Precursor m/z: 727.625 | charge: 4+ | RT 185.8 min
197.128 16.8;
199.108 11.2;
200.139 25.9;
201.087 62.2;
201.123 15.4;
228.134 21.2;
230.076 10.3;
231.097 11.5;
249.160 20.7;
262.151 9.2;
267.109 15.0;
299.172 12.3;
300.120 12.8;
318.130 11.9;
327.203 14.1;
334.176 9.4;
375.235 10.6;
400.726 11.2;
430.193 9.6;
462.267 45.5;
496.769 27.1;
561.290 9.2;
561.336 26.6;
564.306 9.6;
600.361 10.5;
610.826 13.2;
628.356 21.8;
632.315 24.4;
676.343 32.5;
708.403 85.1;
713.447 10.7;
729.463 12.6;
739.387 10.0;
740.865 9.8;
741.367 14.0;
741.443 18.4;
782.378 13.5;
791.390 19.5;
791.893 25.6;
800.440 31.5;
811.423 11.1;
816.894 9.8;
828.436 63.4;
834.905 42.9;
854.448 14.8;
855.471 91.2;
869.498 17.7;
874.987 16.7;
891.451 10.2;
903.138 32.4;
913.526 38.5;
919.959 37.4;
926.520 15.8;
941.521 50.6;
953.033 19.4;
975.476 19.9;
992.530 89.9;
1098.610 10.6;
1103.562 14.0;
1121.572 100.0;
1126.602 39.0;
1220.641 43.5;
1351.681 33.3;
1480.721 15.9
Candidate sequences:
1. AEFQRPVIQGLSTEMVEHFFVSLSR [high]
Mods: none; Formula: C131H203N35O38S; Bonds covered: 20 of 24; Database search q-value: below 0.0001; Protein's organism: Chlorobaculum tepidum; Measured neutral mass: 2906.471 Da; Order not fixed by the main ion series: A1-E2, F3-Q4, P6-V7, S24-R25
Peak annotations:
197.128 16.8 (internal-PV);
199.108 11.2 (?);
200.139 25.9 (?);
201.087 62.2 (b2);
201.123 15.4 (internal-LS);
228.134 21.2 (?);
230.076 10.3 (?);
231.097 11.5 (internal-TE);
249.160 20.7 (?);
262.151 9.2 (y2);
267.109 15.0 (internal-EH);
299.172 12.3 (internal-IQG);
300.120 12.8 (internal-STE-H2O);
318.130 11.9 (internal-STE);
327.203 14.1 (?);
334.176 9.4 (internal-FVS);
375.235 10.6 (y3);
400.726 11.2 (?);
430.193 9.6 (?);
462.267 45.5 (y4);
496.769 27.1 (y8²⁺);
561.290 9.2 (y9²⁺);
561.336 26.6 (y5);
564.306 9.6 (?);
600.361 10.5 (?);
610.826 13.2 (y10²⁺);
628.356 21.8 (?);
632.315 24.4 (b5);
676.343 32.5 (y11²⁺);
708.403 85.1 (y6);
713.447 10.7 (?);
729.463 12.6 (?);
739.387 10.0 (?);
740.865 9.8 (y12²⁺);
741.367 14.0 (y12²⁺+i);
741.443 18.4 (?);
782.378 13.5 (y13-H2O²⁺);
791.390 19.5 (y13²⁺);
791.893 25.6 (y13²⁺+i);
800.440 31.5 (a7);
811.423 11.1 (y21³⁺);
816.894 9.8 (?);
828.436 63.4 (b7);
834.905 42.9 (y14²⁺);
854.448 14.8 (?);
855.471 91.2 (y7);
869.498 17.7 (?);
874.987 16.7 (?);
891.451 10.2 (y15²⁺);
903.138 32.4 (y23³⁺);
913.526 38.5 (a8);
919.959 37.4 (y16²⁺);
926.520 15.8 (?);
941.521 50.6 (b8);
953.033 19.4 (?);
975.476 19.9 (y17-NH3²⁺);
992.530 89.9 (y8);
1098.610 10.6 (a10);
1103.562 14.0 (y9-H2O);
1121.572 100.0 (y9);
1126.602 39.0 (b10);
1220.641 43.5 (y10);
1351.681 33.3 (y11);
1480.721 15.9 (y12)

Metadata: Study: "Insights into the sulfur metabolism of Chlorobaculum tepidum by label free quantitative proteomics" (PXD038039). The sample was obtained from Chlorobaculum tepidum TLS. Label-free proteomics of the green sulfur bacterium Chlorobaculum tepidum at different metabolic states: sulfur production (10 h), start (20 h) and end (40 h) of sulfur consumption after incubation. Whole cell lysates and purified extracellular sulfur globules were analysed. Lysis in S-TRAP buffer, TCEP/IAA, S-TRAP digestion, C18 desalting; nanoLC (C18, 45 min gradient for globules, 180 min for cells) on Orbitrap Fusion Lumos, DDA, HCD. Proteolytic enzyme: trypsin. The data were collected using HCD fragmentation.